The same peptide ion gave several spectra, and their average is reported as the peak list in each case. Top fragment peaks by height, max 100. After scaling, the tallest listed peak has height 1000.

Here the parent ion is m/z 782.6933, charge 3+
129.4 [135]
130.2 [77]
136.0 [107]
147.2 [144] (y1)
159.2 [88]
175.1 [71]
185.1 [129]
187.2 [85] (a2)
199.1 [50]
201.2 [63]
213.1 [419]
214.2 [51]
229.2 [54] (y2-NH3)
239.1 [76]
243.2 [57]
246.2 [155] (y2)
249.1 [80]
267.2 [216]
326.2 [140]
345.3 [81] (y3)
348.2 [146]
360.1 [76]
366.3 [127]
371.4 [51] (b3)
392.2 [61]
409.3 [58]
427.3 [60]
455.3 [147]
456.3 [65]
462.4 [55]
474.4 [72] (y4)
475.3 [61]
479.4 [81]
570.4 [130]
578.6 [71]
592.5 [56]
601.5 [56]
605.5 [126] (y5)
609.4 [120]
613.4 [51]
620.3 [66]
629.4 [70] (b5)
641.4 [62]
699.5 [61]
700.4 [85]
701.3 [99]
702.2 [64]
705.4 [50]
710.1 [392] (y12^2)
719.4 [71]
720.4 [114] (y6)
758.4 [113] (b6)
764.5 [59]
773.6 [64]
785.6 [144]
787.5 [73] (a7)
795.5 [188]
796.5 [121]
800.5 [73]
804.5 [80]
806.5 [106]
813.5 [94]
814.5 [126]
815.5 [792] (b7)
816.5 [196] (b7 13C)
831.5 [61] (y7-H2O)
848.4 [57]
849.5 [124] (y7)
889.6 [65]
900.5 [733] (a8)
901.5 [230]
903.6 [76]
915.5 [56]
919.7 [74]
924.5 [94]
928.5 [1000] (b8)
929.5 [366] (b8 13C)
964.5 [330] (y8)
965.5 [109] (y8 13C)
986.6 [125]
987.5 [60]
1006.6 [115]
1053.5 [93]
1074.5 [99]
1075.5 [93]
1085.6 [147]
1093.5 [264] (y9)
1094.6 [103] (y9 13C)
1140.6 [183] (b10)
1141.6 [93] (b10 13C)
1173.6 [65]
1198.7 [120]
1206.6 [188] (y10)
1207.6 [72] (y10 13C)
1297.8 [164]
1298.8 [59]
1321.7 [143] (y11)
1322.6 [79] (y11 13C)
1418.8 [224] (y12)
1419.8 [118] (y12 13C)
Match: DVREEEGIPDLEDEDMEVVK (0.99)
PTMs: none
Monoisotopic mass: 2345.0581 Da
Bonds covered: 16 of 19
Order not shown by the fragments: D1-R3

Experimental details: Organism: Zea mays. Peptide fragmentation: HCD. Fragment m/z values are accurate only to about 0.5.